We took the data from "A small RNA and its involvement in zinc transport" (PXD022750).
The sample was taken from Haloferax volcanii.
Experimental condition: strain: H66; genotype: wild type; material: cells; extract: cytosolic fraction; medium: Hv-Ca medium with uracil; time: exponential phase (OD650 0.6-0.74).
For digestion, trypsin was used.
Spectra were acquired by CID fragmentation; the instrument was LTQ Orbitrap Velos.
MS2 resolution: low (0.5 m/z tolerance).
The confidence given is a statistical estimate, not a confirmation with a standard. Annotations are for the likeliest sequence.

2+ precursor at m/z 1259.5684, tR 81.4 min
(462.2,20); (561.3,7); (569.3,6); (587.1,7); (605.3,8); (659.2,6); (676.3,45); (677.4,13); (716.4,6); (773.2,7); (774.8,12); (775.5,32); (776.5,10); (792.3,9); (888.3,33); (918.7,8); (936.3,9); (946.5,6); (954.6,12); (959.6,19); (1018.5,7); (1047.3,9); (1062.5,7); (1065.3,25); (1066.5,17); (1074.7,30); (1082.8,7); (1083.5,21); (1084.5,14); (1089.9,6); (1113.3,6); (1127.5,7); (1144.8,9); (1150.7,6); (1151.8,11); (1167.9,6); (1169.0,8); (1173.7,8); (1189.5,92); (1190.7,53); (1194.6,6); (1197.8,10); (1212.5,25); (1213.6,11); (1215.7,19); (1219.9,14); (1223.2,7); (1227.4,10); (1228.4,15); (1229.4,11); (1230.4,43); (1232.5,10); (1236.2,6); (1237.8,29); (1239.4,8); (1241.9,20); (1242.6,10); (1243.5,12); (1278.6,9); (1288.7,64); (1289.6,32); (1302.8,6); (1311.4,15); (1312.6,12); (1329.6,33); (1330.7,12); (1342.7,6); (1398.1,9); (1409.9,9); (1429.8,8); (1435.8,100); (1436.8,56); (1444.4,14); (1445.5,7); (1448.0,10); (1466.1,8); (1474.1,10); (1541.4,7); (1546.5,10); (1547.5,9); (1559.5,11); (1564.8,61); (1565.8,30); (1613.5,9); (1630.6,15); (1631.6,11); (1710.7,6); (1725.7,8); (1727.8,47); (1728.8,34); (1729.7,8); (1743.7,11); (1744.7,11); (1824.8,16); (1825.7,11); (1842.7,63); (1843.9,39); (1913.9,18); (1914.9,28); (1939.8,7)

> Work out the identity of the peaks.
- y4, 462.2
- y5 +V, 561.3
- y7 +VD, 775.5
- y8 +I, 888.3
- y9 +A, 959.6
- y10 +D, 1074.7
- y11 +D, 1189.5
- y12 +V, 1288.7
- y13 +F, 1435.8
- y14 +E, 1564.8
- y15 +Y, 1727.8
- y17 +AD, 1913.9
- y21²⁺, 1151.8
- b6, 605.3
- b9 +ADY, 954.6
- b10 +E, 1083.5
- b11 +F, 1230.4
- b12 +V, 1329.6
- b13 +D, 1444.4
- b14 +D, 1559.5
- b15 +A, 1630.6
- b16 +I, 1743.7
- y15-NH3, 1710.7
- b6-H2O, 587.1
- b8-H2O, 773.2
- b9-H2O, 936.3
- b10-H2O, 1065.3
- b11-H2O, 1212.5
- b12-H2O, 1311.4
- b14-H2O, 1541.4
- b16-H2O, 1725.7
- b18-H2O, 1939.8
- y6 or b7, 676.3
- b17-H2O or y16-H2O, 1824.8
- y16 or b17, 1842.7
- y7+i, 776.5
- b10+i, 1084.5
- y11+i, 1190.7
- b11-H2O+i, 1213.6
- y12+i, 1289.6
- b12-H2O+i, 1312.6
- b12+i, 1330.7
- y13+i, 1436.8
- b13+i, 1445.5
- y14+i, 1565.8
- b15+i, 1631.6
- y15+i, 1728.8
- b16+i, 1744.7

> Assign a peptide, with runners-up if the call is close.
TDTDATADYEFVDDAIVDVVESK (near certain, 99%)